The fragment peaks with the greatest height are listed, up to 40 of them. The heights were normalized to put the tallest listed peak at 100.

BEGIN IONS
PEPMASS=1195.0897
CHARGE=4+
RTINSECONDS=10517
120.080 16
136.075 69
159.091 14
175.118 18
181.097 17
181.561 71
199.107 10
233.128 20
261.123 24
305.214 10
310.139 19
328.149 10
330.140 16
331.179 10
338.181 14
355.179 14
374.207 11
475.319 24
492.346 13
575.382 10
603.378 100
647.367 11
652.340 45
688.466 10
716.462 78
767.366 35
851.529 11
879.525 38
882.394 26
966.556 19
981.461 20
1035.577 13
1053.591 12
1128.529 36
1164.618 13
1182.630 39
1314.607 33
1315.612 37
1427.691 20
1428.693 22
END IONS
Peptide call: (tmtpro)-GLQLYSSEPTEPYLSSQNYGELFSNQIIWFVDDTNVYR
Confidence: high, 90%
Explained intensity: 88%
Bond coverage: 16 of 37
From protein: Pre-mRNA-processing-splicing factor 8 (PRPF8, Q6P2Q9)
Protein positions: 1750-1787
Species: Homo sapiens
Measured neutral mass: 4776.330 Da
Labelled peaks:
  120.080 immonium F
  136.075 immonium Y
  159.091 immonium W
  175.118 y1
  181.097 PT-H2O internal
  199.107 PT internal
  233.128 PY-CO internal
  261.123 PY internal
  305.214 tag ion
  310.139 EPT-H2O internal
  328.149 EPT internal
  330.140 SQN internal
  338.181 y2
  374.207 PYL internal
  475.319 b2
  575.382 a3
  603.378 b3
  652.340 y5
  688.466 a4
  716.462 b4
  767.366 y6
  851.529 a5
  879.525 b5
  882.394 y7
  966.556 b6
  981.461 y8
  1035.577 b7-H2O
  1053.591 b7
  1128.529 y9
  1164.618 b8-H2O
  1182.630 b8
  1314.607 y10
  1315.612 y10 M+1
  1427.691 y11
  1428.693 y11 M+1

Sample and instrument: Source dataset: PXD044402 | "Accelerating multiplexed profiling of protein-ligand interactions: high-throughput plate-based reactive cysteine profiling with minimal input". Biological source: Homo sapiens. Conditions of this sample: strain: HEK293T; material: cell lysate; extract: DBIA-labelled cysteine peptides, streptavidin enrichment. The digestion used trypsin. The instrument in this experiment was Orbitrap Eclipse; ions were fragmented by HCD.